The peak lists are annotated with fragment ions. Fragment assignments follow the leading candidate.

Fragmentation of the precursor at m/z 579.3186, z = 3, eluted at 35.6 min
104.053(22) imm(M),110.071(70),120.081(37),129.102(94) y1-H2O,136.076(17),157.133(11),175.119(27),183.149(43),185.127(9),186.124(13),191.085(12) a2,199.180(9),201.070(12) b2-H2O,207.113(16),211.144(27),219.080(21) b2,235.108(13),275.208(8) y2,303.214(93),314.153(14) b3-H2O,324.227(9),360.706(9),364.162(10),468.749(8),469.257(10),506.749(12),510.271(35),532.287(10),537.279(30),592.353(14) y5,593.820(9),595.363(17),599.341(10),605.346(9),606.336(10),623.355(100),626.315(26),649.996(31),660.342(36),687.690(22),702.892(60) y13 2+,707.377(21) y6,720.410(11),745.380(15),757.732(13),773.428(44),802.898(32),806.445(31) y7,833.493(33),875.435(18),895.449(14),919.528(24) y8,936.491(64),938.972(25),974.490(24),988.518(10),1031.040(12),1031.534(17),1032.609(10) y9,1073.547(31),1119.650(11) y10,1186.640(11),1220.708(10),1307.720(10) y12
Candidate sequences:
1. MSIPSTSLLVDSMVKK	0.99
Modified residues: none | Elemental formula: C75H134N18O24S2 | Monoisotopic mass: 1734.9260 Da | Precursor error: +4.6 ppm | Explained intensity: 24% | Protein: Transcriptional regulator, MarR family (Amuc_2028, B2UP67) | Protein positions: 74-89 | Observed mass: 1734.934 Da | Residues the ladder does not order: M1-S2, S5-T6, S12-V14

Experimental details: The sample was taken from Akkermansia muciniphila ATCC BAA-835. Sample conditions: strain: MucT (ATCC BAA-835); material: cells; medium: basal medium; treatment: vehicle control; time: 12 h. The protease here was trypsin. Instrument: Orbitrap Exploris 480; fragmentation: HCD.